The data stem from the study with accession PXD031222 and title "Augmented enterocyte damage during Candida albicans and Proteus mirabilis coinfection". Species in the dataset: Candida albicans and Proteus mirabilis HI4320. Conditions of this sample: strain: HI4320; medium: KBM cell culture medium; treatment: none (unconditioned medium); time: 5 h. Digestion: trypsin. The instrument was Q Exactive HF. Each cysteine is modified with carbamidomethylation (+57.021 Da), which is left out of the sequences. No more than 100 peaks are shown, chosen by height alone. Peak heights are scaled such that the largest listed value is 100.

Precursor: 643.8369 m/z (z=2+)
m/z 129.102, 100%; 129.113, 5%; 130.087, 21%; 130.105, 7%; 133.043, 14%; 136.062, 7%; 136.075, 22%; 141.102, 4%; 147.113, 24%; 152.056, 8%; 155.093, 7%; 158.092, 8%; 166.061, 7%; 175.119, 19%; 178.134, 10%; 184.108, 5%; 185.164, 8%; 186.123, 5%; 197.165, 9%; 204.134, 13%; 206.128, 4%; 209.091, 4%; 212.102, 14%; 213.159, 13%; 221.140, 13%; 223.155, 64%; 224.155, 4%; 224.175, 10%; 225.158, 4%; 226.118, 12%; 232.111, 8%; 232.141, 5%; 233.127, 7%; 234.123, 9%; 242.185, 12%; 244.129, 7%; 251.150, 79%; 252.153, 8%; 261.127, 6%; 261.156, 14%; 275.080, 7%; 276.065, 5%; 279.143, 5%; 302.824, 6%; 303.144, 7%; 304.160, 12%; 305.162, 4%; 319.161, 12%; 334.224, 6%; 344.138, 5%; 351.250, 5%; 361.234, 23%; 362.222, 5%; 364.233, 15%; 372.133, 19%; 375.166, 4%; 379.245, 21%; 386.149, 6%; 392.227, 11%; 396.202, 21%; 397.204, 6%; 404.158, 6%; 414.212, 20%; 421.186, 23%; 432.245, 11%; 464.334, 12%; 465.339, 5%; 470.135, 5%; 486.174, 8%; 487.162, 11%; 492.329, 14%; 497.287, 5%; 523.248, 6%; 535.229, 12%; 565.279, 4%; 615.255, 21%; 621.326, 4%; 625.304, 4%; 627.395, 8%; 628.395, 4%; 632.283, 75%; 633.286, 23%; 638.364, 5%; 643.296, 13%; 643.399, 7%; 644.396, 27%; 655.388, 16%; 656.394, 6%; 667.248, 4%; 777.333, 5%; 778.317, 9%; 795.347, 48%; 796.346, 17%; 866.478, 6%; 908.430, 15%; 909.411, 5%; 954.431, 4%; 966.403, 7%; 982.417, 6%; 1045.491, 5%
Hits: {"KLHIYPNCNK": "99%"}
Theoretical neutral mass: 1285.6601 Da
Precursor error: -0.7 ppm
Explained intensity: 53%
Cleavages seen: 8 of 9
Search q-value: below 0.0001
Protein's organism: Proteus mirabilis
Measured neutral mass: 1285.659 Da
Fragment ions:
* 147.11 = y1+
* 261.16 = y2+
* 421.19 = y3+
* 535.23 = y4+
* 632.28 = y5+
* 795.35 = y6+
* 908.43 = y7+
* 1045.49 = y8+
* 523.25 = y8++
* 242.19 = b2+
* 379.25 = b3+
* 492.33 = b4+
* 655.39 = b5+
* 129.10 = y1-H2O+
* 130.09 = y1-NH3+
* 244.13 = y2-NH3+
* 404.16 = y3-NH3+
* 615.26 = y5-NH3+
* 778.32 = y6-NH3+
* 224.18 = b2-H2O+
* 361.23 = b3-H2O+
* 362.22 = b3-NH3+
* 638.36 = b5-NH3+
* 351.25 = a3+
* 464.33 = a4+
* 627.40 = a5+
* 364.23 = internal-LHI
* 372.13 = internal-PNC
* 375.17 = internal-YPN
* 414.21 = internal-HIY
* 486.17 = internal-PNCN
* 133.04 = imm C(cam)
* 136.08 = imm Y
* 130.11 = y1-H2O+ isotope
* 465.34 = a4+ isotope
* 628.40 = a5+ isotope
* 633.29 = y5+ isotope
* 656.39 = b5+ isotope
* 796.35 = y6+ isotope